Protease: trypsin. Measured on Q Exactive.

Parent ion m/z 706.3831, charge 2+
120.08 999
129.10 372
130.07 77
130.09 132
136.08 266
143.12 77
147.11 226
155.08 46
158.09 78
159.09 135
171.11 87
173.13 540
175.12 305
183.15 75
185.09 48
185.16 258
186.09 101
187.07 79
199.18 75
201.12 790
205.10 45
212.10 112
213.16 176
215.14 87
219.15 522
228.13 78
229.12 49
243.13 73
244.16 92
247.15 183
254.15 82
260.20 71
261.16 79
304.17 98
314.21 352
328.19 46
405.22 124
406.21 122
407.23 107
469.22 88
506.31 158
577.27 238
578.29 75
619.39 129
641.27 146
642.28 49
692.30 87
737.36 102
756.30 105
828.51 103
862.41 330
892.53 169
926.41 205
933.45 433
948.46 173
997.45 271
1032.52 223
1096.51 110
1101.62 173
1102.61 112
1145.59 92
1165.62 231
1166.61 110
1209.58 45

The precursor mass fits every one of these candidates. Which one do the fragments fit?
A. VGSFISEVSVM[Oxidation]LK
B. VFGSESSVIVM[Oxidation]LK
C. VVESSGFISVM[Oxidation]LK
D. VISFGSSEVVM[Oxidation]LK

Choice B (VFGSESSVIVM[Oxidation]LK). Match counts for b and y ions: 4 for A, 9 for B, 5 for C and 5 for D.

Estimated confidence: confident
Ion assignments:
120.08,imm. F
219.15,a2
129.10,y1-H2O
1165.62,y11
147.11,y1
247.15,b2
1101.62,y11-CH4SO
892.53,y8
506.31,y4
130.09,y1-NH3
619.39,y5
407.23,y3
304.17,b3
260.20,y2